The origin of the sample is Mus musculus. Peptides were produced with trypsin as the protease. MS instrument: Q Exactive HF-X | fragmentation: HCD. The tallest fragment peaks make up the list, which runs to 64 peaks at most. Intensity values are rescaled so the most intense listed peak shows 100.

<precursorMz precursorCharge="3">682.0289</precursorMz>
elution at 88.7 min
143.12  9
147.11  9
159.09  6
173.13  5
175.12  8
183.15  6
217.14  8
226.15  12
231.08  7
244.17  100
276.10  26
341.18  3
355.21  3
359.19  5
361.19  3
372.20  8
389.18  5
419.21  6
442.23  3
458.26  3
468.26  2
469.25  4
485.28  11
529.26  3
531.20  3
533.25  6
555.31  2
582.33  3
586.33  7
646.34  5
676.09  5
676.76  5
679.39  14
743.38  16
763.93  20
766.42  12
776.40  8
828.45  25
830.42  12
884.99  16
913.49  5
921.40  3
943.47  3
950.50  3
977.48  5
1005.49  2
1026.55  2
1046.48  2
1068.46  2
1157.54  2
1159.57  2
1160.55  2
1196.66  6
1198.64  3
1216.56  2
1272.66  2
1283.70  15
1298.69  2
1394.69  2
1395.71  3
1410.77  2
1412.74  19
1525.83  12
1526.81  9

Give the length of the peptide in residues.
19 amino acid residues.

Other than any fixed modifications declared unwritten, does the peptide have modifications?
The answer is no.

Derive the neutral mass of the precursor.
By the relation M = (m/z − 1.00728) × 3, M is 2043.065 Da.

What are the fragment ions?
| m/z | ion |
|---|---|
| 147.11 | y1 |
| 244.17 | y2 |
| 359.19 | y3 |
| 458.26 | y4 |
| 763.93 | y14²⁺ |
| 828.45 | y15²⁺ |
| 884.99 | y16²⁺ |
| 950.50 | y17²⁺ |
| 276.10 | b3 |
| 389.18 | b4 |
| 1159.57 | b11 |
| 1272.66 | b12 |
| 226.15 | y2-H2O |
| 341.18 | y3-H2O |
| 361.19 | a4 |
| 442.23 | int QVVD |

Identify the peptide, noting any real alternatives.
SGMLESGIDRIISQVVDPK
Probability correct: 99%

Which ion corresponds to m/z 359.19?
Ion y3 is the peak at m/z 359.19: the last 3 residues (DPK), charge 1+.

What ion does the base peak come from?
m/z 244.17 is labelled y2, which refers to the last 2 residues (PK), charge 1+.

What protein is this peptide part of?
Biorientation of chromosomes in cell division protein 1-like 1 (Bod1l, E9Q6J5), residues 122 to 140.